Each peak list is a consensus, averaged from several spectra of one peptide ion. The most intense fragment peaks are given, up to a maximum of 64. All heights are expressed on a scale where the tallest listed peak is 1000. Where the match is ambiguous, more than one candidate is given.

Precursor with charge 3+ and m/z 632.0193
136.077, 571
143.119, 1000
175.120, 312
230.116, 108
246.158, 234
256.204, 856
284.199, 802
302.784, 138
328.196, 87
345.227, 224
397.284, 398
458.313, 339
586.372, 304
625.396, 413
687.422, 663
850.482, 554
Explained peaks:
ion	m/z
Imm-Y	136.077
a1	143.119
y1	175.120
int(TQ)	230.116
y2	246.158
a2	256.204
b2	284.199
y3	345.227
b3	397.284
y4	458.313
y5	586.372
b5	625.396
y6	687.422
y7	850.482
Leading candidate: (cam)-ILILDFGSQYTQLVAR
Confidence: high
Modifications: carbamidomethylation on the N-terminus; Elemental formula: C87H140N22O25; Intensity explained: 97%; Cleavages seen: 10 of 15; Species: Escherichia coli

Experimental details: Biological source: Escherichia coli. Fragmentation used: HCD.